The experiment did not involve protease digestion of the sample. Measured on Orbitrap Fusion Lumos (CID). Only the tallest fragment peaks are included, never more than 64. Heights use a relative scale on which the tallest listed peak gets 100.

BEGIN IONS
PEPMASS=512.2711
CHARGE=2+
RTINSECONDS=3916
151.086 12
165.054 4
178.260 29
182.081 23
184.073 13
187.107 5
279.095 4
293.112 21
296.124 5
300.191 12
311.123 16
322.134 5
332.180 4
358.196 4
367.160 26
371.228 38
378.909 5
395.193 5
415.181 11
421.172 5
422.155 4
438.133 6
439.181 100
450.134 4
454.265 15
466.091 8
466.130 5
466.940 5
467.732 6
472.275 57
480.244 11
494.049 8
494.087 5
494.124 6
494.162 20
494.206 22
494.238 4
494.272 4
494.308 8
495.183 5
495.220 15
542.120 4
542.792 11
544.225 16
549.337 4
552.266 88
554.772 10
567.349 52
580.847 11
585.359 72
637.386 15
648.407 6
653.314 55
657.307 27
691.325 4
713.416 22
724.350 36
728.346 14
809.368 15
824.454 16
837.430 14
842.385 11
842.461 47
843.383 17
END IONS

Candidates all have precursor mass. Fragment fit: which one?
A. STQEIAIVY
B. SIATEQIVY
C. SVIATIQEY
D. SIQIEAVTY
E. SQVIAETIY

Candidate C, SVIATIQEY. b and y ions that find a matching peak: 2 for A, 2 for B, 14 for C, 2 for D and 2 for E.

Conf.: 99%
Annotated peaks: y3 (439.181), y4 (552.266), b6 (585.359), b5 (472.275), y5 (653.314), b6-H2O (567.349), b8 (842.461), b4 (371.228), y6 (724.350), y1 (182.081), b7 (713.416), y2-H2O (293.112), y2 (311.123), b8-H2O (824.454), b5-H2O (454.265), y7 (837.430), b3 (300.191), y3-H2O (421.172), b2 (187.107), y3-NH3 (422.155)
Apparently also in the isolation window: DVAEEIANY (2+, m/z 512.23): y2 (296.124), y3 (367.160), b4 (415.181), y4 (480.244), b5 (544.225), b6 (657.307), b7 (728.346), y7 (809.368), b8 (842.385)